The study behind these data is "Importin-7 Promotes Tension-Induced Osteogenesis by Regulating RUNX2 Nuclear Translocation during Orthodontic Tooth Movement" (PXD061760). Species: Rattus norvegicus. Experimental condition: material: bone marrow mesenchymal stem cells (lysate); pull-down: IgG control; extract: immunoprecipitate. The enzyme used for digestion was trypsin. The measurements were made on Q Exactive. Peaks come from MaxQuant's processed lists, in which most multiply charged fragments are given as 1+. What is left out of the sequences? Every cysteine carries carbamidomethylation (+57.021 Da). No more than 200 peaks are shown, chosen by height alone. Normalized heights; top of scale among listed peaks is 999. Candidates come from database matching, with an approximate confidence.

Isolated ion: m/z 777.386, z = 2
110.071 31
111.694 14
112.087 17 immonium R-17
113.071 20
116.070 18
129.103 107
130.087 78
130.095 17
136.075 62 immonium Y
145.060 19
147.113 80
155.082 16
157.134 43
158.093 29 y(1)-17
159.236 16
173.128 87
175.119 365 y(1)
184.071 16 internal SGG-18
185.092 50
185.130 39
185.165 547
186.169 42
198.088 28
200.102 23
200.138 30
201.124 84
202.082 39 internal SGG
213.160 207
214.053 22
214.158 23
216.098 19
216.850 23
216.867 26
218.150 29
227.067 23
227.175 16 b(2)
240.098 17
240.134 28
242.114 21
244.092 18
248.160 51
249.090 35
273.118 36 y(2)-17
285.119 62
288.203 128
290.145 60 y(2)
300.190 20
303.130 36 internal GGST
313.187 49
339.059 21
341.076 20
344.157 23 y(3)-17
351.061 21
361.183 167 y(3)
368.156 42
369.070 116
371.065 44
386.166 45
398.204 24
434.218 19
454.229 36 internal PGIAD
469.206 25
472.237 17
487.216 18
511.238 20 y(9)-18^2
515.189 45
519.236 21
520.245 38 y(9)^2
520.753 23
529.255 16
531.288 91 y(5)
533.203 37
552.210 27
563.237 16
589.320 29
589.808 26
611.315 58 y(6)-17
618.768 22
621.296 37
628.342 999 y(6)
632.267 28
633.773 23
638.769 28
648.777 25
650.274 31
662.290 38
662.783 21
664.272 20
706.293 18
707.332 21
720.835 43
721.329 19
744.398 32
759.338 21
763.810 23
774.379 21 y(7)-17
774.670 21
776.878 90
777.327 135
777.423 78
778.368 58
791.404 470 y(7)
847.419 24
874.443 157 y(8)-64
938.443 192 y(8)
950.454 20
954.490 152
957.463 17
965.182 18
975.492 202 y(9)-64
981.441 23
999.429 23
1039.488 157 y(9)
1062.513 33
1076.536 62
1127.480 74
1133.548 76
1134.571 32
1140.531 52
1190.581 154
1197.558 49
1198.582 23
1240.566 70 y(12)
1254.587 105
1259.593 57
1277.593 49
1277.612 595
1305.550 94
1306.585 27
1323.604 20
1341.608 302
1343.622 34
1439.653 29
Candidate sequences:
1. LLSGGSTM(ox)YPGIADR | 99%
PTMs: oxidation on M8 | Monoisotopic mass: 1552.7555 Da | Share of listed intensity explained: 37% | Cleavages seen: 10 of 14 | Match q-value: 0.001 | Organism: Rattus norvegicus | Neutral mass: 1552.757 Da | Order not fixed by the main ion series: G4-S6, G11-I12